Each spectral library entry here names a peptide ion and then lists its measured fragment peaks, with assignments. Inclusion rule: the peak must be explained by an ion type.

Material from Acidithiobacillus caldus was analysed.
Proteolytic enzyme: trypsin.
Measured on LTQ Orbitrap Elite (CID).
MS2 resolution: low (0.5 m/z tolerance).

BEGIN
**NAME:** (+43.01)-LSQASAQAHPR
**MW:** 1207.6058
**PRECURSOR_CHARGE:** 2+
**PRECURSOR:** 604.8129
175.07: 7 (y1)
216.05: 4 (a2)
272.11: 27 (y2)
354.13: 7 (b3-H2O)
372.17: 11 (b3)
409.20: 14 (y3)
419.27: 4 (y8^2)
443.19: 13 (b4)
480.22: 13 (y4)
483.28: 7 (y9^2)
526.91: 55 (y10^2)
583.29: 100 (b6-H2O)
596.06: 59 (p-H2O^2)
679.33: 16 (y6)
680.37: 4 (y6 isotope)
749.36: 4 (y7-NH3)
766.39: 30 (y7)
767.55: 10 (y7 isotope)
800.37: 10 (b8)
837.40: 18 (y8)
838.55: 7 (y8 isotope)
937.45: 18 (b9)
938.59: 7 (b9 isotope)
END
Match confidence: 90%

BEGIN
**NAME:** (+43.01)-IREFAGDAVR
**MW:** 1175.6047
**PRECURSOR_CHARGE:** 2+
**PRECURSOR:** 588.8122
175.10: 3 (y1)
345.21: 18 (y3)
460.20: 2 (y4)
517.31: 3 (y5)
570.35: 6 (y6-H2O)
571.23: 10 (b4-H2O or y6-NH3)
580.25: 100 (p-H2O^2)
735.40: 4 (y7)
815.37: 9 (b7-NH3)
832.36: 15 (b7)
864.46: 3 (y8)
903.46: 2 (b8)
END
Match confidence: 85%

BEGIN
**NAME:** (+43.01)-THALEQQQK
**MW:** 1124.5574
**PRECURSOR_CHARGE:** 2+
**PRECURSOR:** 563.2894
264.05: 9 (b2-H2O)
282.05: 15 (b2)
353.17: 31 (b3)
354.17: 7 (b3 isotope)
385.23: 6 (y3-H2O)
466.24: 17 (b4)
491.41: 100 (y8^2)
514.27: 6 (y4-NH3)
531.27: 20 (y4)
554.78: 96 (p-H2O^2)
595.27: 20 (b5)
660.38: 34 (y5)
661.36: 8 (y5 isotope)
723.38: 7 (b6)
773.45: 53 (y6)
774.42: 17 (y6 isotope)
844.49: 42 (y7)
845.49: 17 (y7 isotope)
851.46: 5 (b7)
979.47: 6 (b8)
980.46: 5 (b8 isotope)
END
Match confidence: 90%

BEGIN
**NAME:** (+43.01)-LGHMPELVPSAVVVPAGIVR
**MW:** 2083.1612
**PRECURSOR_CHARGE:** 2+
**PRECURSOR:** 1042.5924
351.13: 14 (b3)
454.26: 4 (a4)
465.25: 3 (b4-NH3)
482.21: 32 (b4)
483.38: 5 (b4 isotope)
612.43: 24 (y6)
613.47: 6 (y6 isotope)
708.33: 5 (b6)
711.54: 7 (y7)
712.48: 3 (y7 isotope)
810.73: 4 (y8)
821.42: 10 (b7)
903.45: 10 (b8-NH3)
904.34: 4 (b8-NH3 isotope)
920.50: 40 (b8)
921.51: 17 (b8 isotope)
964.66: 17 (y19^2)
980.55: 4 (y10)
1033.65: 6 (p-H2O^2)
1164.73: 100 (y12)
1165.74: 55 (y12 isotope)
1263.79: 13 (y13)
1264.77: 10 (y13 isotope)
1376.89: 5 (y14)
1377.93: 4 (y14 isotope)
1472.86: 12 (b14)
1473.84: 8 (b14 isotope)
1602.95: 77 (y16)
1603.97: 55 (y16 isotope)
1734.14: 4 (y17)
1735.00: 4 (y17 isotope)
END
Match confidence: 85%